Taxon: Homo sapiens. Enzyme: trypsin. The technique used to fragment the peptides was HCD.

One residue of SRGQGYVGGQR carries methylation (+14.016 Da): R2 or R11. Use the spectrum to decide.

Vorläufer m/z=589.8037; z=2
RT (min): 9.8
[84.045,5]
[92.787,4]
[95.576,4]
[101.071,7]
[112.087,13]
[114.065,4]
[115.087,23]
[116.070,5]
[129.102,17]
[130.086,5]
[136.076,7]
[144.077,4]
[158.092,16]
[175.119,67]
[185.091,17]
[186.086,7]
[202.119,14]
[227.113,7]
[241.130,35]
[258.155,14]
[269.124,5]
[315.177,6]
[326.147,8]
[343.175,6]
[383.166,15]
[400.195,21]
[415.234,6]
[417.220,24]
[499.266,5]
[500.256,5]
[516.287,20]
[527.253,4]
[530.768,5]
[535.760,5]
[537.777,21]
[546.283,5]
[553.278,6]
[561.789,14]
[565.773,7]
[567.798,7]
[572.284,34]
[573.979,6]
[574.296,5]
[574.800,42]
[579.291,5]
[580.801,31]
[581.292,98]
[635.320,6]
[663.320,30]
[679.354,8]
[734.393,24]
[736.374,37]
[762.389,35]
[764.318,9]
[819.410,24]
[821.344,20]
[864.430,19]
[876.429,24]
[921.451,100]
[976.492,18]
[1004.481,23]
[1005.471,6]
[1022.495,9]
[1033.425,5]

y1 at 175.119, y7 at 736.374 and y9 at 921.451 will fit R2 but will not fit R11. site: R2 | peptide: SR(+14.02)GQGYVGGQR.

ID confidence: 0.99
Peaks accounted for: 921.451: y9, 581.292: prec-NH3^2, 175.119: y1, 736.374: y7, 241.130: b2-NH3, 762.389: b7, 580.801: prec-H2O^2, 663.320: b6, 819.410: b8, 734.393: a7, 417.220: y4, 876.429: b9, 1004.481: b10, 537.777: y10-NH3^2, 400.195: y4-NH3, 516.287: y5, 864.430: y8, 976.492: a10, 158.092: y1-NH3, 258.155: b2, 112.087: imm R-NH3, 679.354: y6, 136.076: imm Y, 101.071: imm Q, 186.086: internal GQ, 635.320: a6, 315.177: b3, 343.175: y3-NH3, 546.283: y10^2, 500.256: b5, 499.266: y5-NH3, 84.045: imm Q-NH3